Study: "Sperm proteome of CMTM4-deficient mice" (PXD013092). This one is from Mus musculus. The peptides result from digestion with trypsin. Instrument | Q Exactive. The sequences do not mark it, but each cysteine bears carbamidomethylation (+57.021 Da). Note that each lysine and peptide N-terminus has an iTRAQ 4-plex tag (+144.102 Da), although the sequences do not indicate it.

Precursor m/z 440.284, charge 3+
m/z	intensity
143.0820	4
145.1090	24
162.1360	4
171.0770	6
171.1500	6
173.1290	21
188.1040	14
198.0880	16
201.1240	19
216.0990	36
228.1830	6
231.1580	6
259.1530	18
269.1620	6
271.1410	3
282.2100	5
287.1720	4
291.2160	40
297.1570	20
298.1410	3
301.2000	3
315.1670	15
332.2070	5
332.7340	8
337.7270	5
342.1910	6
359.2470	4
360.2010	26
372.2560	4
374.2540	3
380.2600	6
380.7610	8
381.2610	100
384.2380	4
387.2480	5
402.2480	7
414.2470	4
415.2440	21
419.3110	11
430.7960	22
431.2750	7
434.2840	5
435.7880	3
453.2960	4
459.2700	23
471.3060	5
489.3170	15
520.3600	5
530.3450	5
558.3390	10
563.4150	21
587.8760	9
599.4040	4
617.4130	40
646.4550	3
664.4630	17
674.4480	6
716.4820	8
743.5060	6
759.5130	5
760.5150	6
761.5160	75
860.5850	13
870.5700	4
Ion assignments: y1 +K 291.22, y2 +K 563.42, y2 2+ 282.21, y3 +T 664.46, y3 2+ 332.73, y4 +P 761.52, y4 2+ 381.26, y5 +V 860.59, y5 2+ 430.80, b1 +N 259.15, b2 +T 360.20, b3 +V 459.27, b4 +V 558.34, y3-H2O 646.46, y4-H2O 743.51, y4-H2O 2+ 372.26, b2-H2O 342.19, a1 231.16, a2 332.21, a3 431.28, a4 530.35, parent-H2O 3+ 434.28, TV-CO internal 173.13, TV internal 201.12, TK internal 374.25, PTK-H2O internal 453.30, PTK internal 471.31, intact tag 145.11
Shortlist:
#1 NTVVPTKK: 99%
Formula: C51[13C]9H107N14[15N]3O15
Calculated mass: 1317.8346 Da
Explained intensity: 60%
Bond coverage: 7 of 7
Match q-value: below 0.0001
Protein: Endoplasmic reticulum chaperone BiP (Hspa5, P20029)
Protein positions: 441-448
Taxon: Mus musculus
Neutral mass: 1317.830 Da